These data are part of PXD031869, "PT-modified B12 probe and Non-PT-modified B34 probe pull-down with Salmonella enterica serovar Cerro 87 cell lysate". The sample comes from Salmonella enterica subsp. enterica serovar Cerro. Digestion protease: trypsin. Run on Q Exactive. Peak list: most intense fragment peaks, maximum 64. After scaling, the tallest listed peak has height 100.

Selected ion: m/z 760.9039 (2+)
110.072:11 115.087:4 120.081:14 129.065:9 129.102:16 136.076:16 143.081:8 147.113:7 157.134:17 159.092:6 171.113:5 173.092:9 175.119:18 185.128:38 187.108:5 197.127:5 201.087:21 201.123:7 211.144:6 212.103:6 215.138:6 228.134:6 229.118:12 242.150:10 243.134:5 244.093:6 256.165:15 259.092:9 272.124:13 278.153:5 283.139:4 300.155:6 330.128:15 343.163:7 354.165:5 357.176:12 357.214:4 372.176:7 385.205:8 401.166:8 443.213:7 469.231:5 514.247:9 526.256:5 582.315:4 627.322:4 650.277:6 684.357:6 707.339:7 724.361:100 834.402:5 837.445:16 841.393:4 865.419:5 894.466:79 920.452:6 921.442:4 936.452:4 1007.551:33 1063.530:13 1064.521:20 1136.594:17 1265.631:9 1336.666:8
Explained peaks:
y1+ +R 175.119
y4+ +STY 526.256
y6+ +PT 724.361
y7+ +L 837.445
y8+ +G 894.466
y9+ +L 1007.551
y10+ +E 1136.594
y11+ +E 1265.631
y12+ +A 1336.666
b2+ +LA 185.128
b3+ +A 256.165
b4+ +E 385.205
b5+ +E 514.247
b7+ +LG 684.357
y6-NH3+ 707.339
a2+ 157.134
a4+ 357.214
internal AA-CO 115.087
internal AA 143.081
internal LG 171.113
internal AE-CO 173.092
internal AE 201.087
internal LP 211.144
internal EL-CO 215.138
internal EL 243.134
internal EE 259.092
internal AAE 272.124
internal ELG 300.155
internal AEE 330.128
internal EEL-H2O 354.165
internal EEL 372.176
internal AAEE 401.166
internal AEEL 443.213
immonium Y 136.076
Match: LAAEELGLPTSTYR
Certainty: 99%
Chemical formula: C67H109N17O23
Calculated mass: 1519.7882 Da
Mass error: +3.3 ppm
Intensity explained: 70%
Measured neutral mass: 1519.793 Da